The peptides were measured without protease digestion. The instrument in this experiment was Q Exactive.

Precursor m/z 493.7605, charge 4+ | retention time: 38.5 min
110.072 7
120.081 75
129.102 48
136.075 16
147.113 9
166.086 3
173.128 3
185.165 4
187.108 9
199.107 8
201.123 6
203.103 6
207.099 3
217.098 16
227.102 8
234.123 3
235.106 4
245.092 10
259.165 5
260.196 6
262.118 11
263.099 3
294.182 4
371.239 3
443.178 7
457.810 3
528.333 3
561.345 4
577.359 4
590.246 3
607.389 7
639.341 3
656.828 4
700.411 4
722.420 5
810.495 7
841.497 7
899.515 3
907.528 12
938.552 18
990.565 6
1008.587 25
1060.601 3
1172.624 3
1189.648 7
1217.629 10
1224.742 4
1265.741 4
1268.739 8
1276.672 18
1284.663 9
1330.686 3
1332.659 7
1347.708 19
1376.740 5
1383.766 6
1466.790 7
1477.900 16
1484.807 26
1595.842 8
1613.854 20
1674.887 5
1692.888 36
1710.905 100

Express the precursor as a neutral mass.
1971.013 Da, found by subtracting 1.00728 from the m/z and multiplying the difference by 4.

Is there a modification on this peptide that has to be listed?
None.

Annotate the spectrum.
mz,ion
147.113,y1
294.182,y2
607.389,y5
722.420,y6
907.528,y8
1008.587,y9
561.345,y10++
1268.739,y11
1383.766,y12
1484.807,y13
1613.854,y14
1710.905,y15
262.118,b2
129.102,y1-H2O
990.565,y9-H2O
1466.790,y13-H2O
1595.842,y14-H2O
1692.888,y15-H2O
245.092,b2-NH3
234.123,a2
199.107,internal-PE-CO
227.102,internal-PE
443.178,internal-PETD
590.246,internal-PETDF
120.081,imm(F)

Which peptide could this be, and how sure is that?
FNPETDFLTGKDGKKFK
Confidence: 99%

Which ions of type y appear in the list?
y1, y2, y5, y6, y8, y9, y10, y11, y12, y13, y14 and y15.

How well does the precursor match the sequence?
The deviation from the calculated m/z of 493.7598 is +1.4 ppm.